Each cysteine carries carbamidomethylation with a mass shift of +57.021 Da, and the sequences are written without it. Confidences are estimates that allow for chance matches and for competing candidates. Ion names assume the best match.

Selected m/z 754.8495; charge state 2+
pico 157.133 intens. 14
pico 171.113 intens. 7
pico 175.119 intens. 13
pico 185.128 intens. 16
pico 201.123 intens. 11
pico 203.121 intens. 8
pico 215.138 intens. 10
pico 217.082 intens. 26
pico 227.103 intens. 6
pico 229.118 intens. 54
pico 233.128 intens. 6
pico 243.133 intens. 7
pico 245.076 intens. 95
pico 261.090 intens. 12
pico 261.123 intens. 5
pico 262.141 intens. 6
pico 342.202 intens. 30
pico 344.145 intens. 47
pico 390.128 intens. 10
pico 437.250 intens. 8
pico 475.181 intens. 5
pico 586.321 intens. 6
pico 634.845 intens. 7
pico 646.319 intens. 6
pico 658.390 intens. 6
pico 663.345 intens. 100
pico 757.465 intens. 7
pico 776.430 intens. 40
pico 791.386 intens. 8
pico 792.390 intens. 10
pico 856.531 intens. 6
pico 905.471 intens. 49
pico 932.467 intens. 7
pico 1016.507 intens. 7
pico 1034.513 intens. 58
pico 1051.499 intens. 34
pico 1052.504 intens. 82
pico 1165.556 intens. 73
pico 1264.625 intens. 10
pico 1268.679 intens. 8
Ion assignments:
175.12  y1
437.25  y3
663.35  y5
776.43  y6
905.47  y7
1034.51  y8
1165.56  y9
1264.63  y10
245.08  b2
344.15  b3
475.18  b4
646.32  y5-17
1016.51  y8-18
217.08  a2
201.12  int(EV-28)
215.14  int(EL-28)
227.10  int(PE)
229.12  int(EV)
243.13  int(EL)
261.09  int(ME)
Suggested sequence: DEVMEELPEYVR [99%]
Monoisotopic mass: 1507.6865 Da
Precursor mass error: -1.3 ppm
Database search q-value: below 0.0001
Protein match: Lon protease (lon, O66605)
Position in protein: 755-766
Taxon: Aquifex aeolicus
Precursor neutral mass: 1507.684 Da
Order taken from the database: D1-E2, P8-E9, Y10-V11

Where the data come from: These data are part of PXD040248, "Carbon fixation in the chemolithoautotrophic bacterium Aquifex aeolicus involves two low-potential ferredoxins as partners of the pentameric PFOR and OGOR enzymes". The sample was obtained from Aquifex aeolicus. The proteins had been digested by trypsin. Acquisition: HCD on Q Exactive.